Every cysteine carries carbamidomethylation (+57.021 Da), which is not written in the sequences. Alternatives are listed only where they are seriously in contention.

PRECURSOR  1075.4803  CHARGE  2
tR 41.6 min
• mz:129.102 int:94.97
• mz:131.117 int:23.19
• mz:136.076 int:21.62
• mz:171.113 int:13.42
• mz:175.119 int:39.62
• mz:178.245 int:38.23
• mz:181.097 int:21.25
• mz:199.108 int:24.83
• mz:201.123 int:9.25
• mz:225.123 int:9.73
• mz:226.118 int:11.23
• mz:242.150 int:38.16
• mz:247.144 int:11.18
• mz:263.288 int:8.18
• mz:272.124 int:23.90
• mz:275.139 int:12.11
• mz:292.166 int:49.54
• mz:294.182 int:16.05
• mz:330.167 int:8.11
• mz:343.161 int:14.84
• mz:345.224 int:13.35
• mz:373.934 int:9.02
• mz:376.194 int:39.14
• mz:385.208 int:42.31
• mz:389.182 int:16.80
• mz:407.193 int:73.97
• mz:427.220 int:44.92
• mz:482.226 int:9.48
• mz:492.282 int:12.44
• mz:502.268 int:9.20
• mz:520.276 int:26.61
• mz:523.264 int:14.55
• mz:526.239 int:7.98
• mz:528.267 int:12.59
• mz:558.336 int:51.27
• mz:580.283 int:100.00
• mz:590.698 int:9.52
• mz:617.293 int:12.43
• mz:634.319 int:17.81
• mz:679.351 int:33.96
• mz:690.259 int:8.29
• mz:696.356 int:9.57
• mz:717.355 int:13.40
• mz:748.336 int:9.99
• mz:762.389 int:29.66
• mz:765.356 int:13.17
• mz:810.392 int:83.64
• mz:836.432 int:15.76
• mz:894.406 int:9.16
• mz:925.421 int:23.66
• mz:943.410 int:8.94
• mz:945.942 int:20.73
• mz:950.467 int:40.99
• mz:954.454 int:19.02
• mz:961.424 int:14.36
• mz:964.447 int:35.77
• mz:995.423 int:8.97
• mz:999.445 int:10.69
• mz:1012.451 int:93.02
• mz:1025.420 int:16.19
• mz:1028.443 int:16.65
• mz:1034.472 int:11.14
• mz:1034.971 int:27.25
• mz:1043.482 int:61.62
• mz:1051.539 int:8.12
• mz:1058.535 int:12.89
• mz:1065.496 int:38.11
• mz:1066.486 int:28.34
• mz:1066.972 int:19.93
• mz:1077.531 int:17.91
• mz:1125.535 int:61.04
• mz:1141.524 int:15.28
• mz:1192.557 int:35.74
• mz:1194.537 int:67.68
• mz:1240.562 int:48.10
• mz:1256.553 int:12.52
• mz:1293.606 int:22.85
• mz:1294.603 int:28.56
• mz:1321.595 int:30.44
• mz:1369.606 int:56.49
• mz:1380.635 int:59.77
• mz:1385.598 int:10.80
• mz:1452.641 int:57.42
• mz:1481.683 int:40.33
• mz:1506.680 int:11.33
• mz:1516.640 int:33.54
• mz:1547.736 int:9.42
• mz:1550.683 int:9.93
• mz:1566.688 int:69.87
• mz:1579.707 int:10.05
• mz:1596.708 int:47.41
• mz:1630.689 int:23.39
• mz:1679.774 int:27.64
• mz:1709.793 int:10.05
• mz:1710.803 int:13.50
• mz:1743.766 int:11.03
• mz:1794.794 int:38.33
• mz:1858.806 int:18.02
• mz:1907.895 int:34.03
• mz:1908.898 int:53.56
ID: YKDLNM(+15.99)EDISDMVGFSNR (secure, 99%)
Modified residues: oxidation on M6
Formula: C90H140N24O33S2
Error: +0.2 ppm
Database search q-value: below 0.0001
Measured neutral mass: 2148.946 Da
Order not shown by the fragments: Y1-K2, S16-N17
Annotated peaks: 175.119 y1; 376.194 y3; 523.264 y4; 580.283 y5; 679.351 y6; 810.392 y7; 925.421 y8; 1012.451 y9; 1125.535 y10; 1240.562 y11; 1369.606 y12; 1516.640 y13; 1630.689 y14; 1743.766 y15; 1858.806 y16; 292.166 b2; 407.193 b3; 520.276 b4; 634.319 b5; 1025.420 b8; 995.423 y9-NH3; 1452.641 y13-CH4SO; 1566.688 y14-CH4SO; 1679.774 y15-CH4SO; 1794.794 y16-CH4SO; 275.139 b2-NH3; 389.182 b3-H2O; 502.268 b4-H2O; 617.293 b5-NH3; 717.355 b6-CH4SO; 961.424 b8-CH4SO; 1506.680 b13-CH4SO; 492.282 a4; 1043.482 precursor-CH4SO 2+; 1066.972 precursor-NH3 2+; 343.161 internal-DLN; 136.076 imm Y

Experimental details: Biological source: Prevotella intermedia ATCC 25611 = DSM 20706. Sample conditions: strain: ATCC 25611. For digestion, trypsin was used. Tandem mass spectra were obtained on Orbitrap Fusion Lumos.